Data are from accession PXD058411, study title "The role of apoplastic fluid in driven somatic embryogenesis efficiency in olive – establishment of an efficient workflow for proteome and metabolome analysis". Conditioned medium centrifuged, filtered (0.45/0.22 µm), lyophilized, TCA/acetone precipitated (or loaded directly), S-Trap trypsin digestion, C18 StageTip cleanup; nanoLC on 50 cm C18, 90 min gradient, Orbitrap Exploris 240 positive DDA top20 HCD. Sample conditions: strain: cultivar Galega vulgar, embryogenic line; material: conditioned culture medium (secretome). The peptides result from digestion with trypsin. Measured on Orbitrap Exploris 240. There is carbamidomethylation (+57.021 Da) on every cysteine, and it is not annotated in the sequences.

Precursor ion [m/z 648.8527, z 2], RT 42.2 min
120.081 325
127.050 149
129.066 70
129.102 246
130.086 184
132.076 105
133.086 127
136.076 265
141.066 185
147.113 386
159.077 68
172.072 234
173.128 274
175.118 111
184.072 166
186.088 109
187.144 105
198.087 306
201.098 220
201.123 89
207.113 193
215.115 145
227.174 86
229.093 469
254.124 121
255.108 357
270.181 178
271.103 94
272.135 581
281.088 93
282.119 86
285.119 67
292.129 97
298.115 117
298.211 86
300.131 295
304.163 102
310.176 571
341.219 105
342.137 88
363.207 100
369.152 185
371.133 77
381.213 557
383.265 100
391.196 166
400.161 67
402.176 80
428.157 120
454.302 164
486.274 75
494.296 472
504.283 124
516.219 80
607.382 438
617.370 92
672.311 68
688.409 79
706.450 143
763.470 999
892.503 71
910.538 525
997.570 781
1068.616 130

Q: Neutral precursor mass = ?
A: By the relation M = (m/z − 1.00728) × 2, M is 1295.691 Da.

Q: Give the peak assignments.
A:
m/z 147.113: y1+ +K
m/z 310.176: y2+ +Y
m/z 381.213: y3+ +A
m/z 494.296: y4+ +L
m/z 607.382: y5+ +I
m/z 706.450: y6+ +V
m/z 763.470: y7+ +G
m/z 910.538: y8+ +F
m/z 997.570: y9+ +S
m/z 1068.616: y10+ +A
m/z 172.072: b3+ +GGG
m/z 229.093: b4+ +G
m/z 300.131: b5+ +A
m/z 129.102: y1-H2O+
m/z 130.086: y1-NH3+
m/z 282.119: b5-H2O+
m/z 369.152: b6-H2O+
m/z 516.219: b7-H2O+
m/z 672.311: b9-H2O+
m/z 201.098: a4+
m/z 272.135: a5+
m/z 129.066: int GA
m/z 141.066: int AS-H2O
m/z 159.077: int AS
m/z 186.088: int GGA
m/z 227.174: int IL
m/z 270.181: int GVI
m/z 292.129: int SFG
m/z 298.211: int ILA
m/z 304.163: int FGV
m/z 383.265: int GVIL
m/z 391.196: int SFGV
m/z 120.081: immonium F
m/z 136.076: immonium Y

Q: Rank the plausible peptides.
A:
#1 GGGGASFGVILAYK: 0.99

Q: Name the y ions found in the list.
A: y1, y2, y3, y4, y5, y6, y7, y8, y9 and y10.

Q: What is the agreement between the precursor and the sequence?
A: A theoretical m/z of 648.8510 puts the error at +2.7 ppm.

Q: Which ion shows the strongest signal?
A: The ion observed at m/z 763.470 is y7+. It represents the last 7 residues (GVILAYK), charge 1+.

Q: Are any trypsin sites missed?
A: Count: 0.